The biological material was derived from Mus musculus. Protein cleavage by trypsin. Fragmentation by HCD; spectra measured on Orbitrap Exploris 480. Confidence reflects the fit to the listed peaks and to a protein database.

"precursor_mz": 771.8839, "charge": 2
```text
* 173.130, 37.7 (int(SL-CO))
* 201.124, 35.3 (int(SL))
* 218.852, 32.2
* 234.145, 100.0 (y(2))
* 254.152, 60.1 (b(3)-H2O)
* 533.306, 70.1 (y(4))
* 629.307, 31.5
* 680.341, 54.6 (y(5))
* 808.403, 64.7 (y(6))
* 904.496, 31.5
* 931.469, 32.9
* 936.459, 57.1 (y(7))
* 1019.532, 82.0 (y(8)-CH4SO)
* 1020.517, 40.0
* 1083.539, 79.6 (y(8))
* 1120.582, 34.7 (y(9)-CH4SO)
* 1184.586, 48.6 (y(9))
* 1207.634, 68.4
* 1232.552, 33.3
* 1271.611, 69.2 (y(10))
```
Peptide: ASLSTFQQM(ox)WISK
Assignment confidence: 0.99
Other contenders: none found
Chemical formula: C69H107N17O21S | Backbone bonds with an ion: 8 of 12 | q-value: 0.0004 | Cleavage: one end was not made by the enzyme | Order not fixed by the main ion series: A1-L3, W10-I11, S12-K13